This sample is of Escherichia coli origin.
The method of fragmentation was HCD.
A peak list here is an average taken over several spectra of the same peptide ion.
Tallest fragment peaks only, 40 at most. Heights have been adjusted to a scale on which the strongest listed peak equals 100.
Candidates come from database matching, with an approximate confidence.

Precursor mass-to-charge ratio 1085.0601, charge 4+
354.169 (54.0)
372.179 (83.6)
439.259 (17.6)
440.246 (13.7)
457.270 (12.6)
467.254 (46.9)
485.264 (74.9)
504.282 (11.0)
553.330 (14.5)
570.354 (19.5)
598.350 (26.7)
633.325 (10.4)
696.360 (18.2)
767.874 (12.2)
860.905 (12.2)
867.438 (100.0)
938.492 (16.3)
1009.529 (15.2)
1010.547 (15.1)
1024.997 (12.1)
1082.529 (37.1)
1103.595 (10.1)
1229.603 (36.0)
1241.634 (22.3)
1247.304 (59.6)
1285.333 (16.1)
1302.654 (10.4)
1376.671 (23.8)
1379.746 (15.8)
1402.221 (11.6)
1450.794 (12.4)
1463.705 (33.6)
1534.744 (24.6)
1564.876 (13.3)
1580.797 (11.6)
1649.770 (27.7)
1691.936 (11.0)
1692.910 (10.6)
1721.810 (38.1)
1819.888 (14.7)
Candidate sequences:
- ELELLPQLLEDLEAKLEALQTQVADASFFSQPHEQTQK (0.90)
Modified residues: none; Formula: C193H306N48O65; Calculated monoisotopic mass: 4336.2115 Da; Cleavages seen: 15 of 37; Residues whose order the peaks leave open: E1-E3, P6-Q20, T21-Q22, S30-Q31, P32-H33, Q35-K38
Identified fragments:
354.169	b3-H2O
372.179	b3
457.270	a4
467.254	b4-H2O
485.264	b4
504.282	y4
570.354	a5
598.350	b5
633.325	y5
696.360	internal PQLLED
767.874	y13(2+)
860.905	y15(2+)
867.438	y7
1024.997	y18(2+)
1082.529	y9
1229.603	y10
1247.304	y33(3+)
1376.671	y11
1463.705	y12
1534.744	y13
1649.770	y14
1819.888	y16